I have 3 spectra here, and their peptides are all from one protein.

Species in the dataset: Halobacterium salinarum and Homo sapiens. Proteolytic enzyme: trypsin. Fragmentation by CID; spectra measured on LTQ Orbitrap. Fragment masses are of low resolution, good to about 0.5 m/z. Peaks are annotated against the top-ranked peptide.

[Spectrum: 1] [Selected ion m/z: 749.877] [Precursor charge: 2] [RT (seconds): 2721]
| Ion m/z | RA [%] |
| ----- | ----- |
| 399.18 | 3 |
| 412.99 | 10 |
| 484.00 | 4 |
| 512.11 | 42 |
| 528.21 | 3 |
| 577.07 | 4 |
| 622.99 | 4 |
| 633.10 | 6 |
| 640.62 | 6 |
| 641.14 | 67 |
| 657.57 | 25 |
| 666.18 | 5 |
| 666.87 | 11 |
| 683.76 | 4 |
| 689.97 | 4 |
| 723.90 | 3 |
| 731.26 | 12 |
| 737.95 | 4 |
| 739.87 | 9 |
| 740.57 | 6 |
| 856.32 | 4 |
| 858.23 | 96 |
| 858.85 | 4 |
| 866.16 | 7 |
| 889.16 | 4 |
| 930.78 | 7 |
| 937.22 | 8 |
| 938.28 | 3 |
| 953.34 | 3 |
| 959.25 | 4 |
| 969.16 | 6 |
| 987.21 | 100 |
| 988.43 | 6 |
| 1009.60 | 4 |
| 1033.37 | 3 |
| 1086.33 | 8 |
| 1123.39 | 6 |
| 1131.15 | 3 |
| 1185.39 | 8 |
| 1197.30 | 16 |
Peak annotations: y5 = 633.10; y8 = 858.23; y9 = 987.21; y10 = 1086.33; y11 = 1185.39; b4 = 412.99; b5 = 512.11; b6 = 641.14; b9 = 866.16; b10 = 937.22; b11 = 1123.39; y9-H2O = 969.16; b10 M+1 = 938.28
Assignment: AIEVVEPGAAWDEL (0.99)

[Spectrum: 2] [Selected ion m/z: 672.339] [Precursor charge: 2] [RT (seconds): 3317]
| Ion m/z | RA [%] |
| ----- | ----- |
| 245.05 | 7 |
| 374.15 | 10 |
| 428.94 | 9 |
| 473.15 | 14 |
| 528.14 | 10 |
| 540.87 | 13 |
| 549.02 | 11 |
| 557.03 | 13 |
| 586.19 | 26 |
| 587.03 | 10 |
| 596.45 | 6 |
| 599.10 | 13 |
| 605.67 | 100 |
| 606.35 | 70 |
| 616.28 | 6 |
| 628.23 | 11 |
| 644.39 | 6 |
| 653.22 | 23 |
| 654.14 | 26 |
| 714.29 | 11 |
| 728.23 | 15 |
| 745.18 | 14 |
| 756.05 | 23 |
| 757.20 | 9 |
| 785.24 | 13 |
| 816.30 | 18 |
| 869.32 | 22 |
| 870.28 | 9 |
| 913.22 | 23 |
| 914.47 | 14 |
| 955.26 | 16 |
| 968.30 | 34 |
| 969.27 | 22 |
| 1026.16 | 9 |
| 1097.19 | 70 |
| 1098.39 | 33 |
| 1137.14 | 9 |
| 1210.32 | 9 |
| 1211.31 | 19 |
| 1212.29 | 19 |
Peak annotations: y6 = 616.28; y7 = 745.18; y8 = 816.30; b5 = 528.14; b6 = 599.10; b7 = 728.23; b9 = 955.26; b10 = 1026.16; b11 = 1097.19; b11 M+1 = 1098.39
Assignment: DIDALAEQVAADL (0.99)

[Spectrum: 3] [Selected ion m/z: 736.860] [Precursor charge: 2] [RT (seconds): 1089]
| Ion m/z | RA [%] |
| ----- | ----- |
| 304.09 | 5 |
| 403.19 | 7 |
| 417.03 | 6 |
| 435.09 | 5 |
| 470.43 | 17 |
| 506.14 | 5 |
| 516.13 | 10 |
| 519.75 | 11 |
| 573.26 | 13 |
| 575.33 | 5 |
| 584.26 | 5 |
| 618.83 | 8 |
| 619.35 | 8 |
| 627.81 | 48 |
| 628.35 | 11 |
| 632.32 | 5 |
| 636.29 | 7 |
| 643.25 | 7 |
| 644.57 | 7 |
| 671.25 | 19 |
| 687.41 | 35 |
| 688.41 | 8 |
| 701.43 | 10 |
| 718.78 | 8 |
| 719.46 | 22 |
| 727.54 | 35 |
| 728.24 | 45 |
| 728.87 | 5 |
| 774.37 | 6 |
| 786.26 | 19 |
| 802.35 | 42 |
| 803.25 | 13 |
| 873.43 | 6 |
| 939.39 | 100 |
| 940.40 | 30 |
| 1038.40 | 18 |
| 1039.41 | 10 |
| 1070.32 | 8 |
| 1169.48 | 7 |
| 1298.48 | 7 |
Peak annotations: y2 = 304.09; y3 = 403.19; y5 = 573.26; y6 = 687.41; y7 = 802.35; y8 = 939.39; y9 = 1038.40; y9^2+ = 519.75; y10^2+ = 584.26; y11^2+ = 627.81; y12^2+ = 701.43; b4 = 435.09; b6 = 671.25; b7 = 786.26; b10 = 1070.32; b11 = 1169.48; b12 = 1298.48; y10-H2O^2+ = 575.33; y11-H2O^2+ = 618.83; b4-H2O = 417.03; a5 = 506.14; a6 = 643.25; y8^2+ or b9-H2O^2+ = 470.43; b5-H2O or y4 = 516.13; prec-H2O^2+ = 728.24; y6 M+1 = 688.41; y7 M+1 = 803.25; y8 M+1 = 940.40; y9 M+1 = 1039.41
Assignment: AFSEVHDNGLVER (0.99)

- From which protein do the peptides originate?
  Isoleucine--tRNA ligase (ileS, Q9HN97, Halobacterium salinarum).

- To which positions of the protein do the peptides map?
  AFSEVHDNGLVER (164-176), AIEVVEPGAAWDEL (880-893), DIDALAEQVAADL (928-940).

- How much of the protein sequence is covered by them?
  Coverage by residue: 40 of 1070 (4%).